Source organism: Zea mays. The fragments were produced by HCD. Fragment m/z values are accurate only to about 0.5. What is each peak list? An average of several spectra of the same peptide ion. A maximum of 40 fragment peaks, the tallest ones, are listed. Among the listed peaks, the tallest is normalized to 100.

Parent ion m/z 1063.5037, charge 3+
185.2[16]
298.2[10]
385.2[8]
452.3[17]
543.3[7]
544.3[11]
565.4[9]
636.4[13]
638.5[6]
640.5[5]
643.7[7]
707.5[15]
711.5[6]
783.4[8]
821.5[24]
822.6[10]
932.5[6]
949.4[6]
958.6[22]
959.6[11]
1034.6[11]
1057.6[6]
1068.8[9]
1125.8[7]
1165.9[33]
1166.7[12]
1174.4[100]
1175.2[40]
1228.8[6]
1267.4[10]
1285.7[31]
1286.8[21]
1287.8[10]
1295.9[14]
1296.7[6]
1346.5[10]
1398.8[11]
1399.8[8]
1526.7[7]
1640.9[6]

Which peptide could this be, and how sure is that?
{"LAIAETGWPNGC(cam)DYNQIGGNVHNAAIYNR": 0.99}

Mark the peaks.
185.2,b2
298.2,b3
452.3,y3
565.4,y4
636.4,y5
638.5,b7-18
640.5,y17^3+
643.7,y12^2+
707.5,y6
783.4,y21^3+
821.5,y7
822.6,y7 13C
958.6,y8
959.6,y8 13C
1068.8,y19^2+
1125.8,y20^2+
1174.4,y21^2+
1228.8,y11
1267.4,y22^2+
1285.7,y12
1286.8,y12 13C
1295.9,y23^2+
1346.5,y24^2+
1398.8,y13
1399.8,y13 13C
1526.7,y14
1640.9,y15

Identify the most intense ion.
m/z 1174.4 represents y21^2+, namely the last 21 residues (PNGCDYNQIGGNVHNAAIYNR), charge 2+.

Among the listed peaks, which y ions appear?
y3, y4, y5, y6, y7, y8, y11, y12, y13, y14, y15, y17, y19, y20, y21, y22, y23 and y24.

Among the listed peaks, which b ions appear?
b2 and b3.

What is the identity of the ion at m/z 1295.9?
The identity of the m/z 1295.9 peak is y23^2+: the last 23 residues (GWPNGCDYNQIGGNVHNAAIYNR), charge 2+.